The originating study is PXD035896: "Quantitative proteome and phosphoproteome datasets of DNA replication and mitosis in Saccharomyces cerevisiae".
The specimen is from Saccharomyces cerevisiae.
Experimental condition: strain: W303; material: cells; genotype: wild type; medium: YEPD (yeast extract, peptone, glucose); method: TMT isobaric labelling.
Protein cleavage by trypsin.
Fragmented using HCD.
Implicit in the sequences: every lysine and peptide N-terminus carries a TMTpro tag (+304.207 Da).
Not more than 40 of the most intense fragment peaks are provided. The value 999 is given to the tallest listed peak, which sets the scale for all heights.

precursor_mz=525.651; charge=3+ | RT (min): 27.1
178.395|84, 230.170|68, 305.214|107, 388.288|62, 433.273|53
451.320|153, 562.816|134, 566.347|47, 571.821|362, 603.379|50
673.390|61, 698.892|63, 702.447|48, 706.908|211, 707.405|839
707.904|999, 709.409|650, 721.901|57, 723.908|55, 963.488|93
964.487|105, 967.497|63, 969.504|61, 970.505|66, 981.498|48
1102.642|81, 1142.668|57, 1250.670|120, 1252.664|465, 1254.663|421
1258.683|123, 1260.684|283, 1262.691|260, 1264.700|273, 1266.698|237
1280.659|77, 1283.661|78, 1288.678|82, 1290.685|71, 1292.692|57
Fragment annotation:
y1: 451.320
tag ion: 305.214
y8: 1142.668
b1: 433.273
b3: 603.379
b4: 702.447
Potential peptides:
#1 QGLVVSVDK, carrying a sodium ion in place of a proton (+21.982 Da) at an undetermined site - 0.35
#2 something else - 0.65
Observed mass: 1573.931 Da